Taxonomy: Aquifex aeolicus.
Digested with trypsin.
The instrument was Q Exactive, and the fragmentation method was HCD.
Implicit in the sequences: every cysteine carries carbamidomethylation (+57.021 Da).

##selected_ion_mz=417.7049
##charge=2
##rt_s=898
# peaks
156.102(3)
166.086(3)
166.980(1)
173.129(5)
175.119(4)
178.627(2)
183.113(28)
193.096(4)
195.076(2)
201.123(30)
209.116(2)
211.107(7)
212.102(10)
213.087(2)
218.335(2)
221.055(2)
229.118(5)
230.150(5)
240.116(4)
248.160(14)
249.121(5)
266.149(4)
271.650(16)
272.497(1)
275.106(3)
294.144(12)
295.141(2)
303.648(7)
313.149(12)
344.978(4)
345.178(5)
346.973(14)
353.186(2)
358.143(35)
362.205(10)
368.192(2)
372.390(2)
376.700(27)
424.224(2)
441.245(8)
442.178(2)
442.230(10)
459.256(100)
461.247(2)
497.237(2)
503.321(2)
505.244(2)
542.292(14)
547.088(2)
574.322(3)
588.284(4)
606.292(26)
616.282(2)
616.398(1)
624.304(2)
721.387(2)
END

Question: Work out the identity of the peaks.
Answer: y2 +TK 248.160, y3 +N 362.205, y4 +P 459.256, y5 +M[+15.9949] 606.292, y5^2 303.648, y6^2 +V 353.186, b2 +EV 229.118, y2-H2O 230.150, y3-NH3 345.178, y4-H2O 441.245, y4-NH3 442.230, y5-CH4SO 542.292, y5-H2O 588.284, y5-CH4SO^2 271.650, b2-H2O 211.107, b3-H2O 358.143, a2 201.123, internal PN 212.102, internal PNT-H2O 295.141, internal PNT 313.149

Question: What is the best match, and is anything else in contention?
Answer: EVM[+15.9949]PNTK
ID confidence: very strong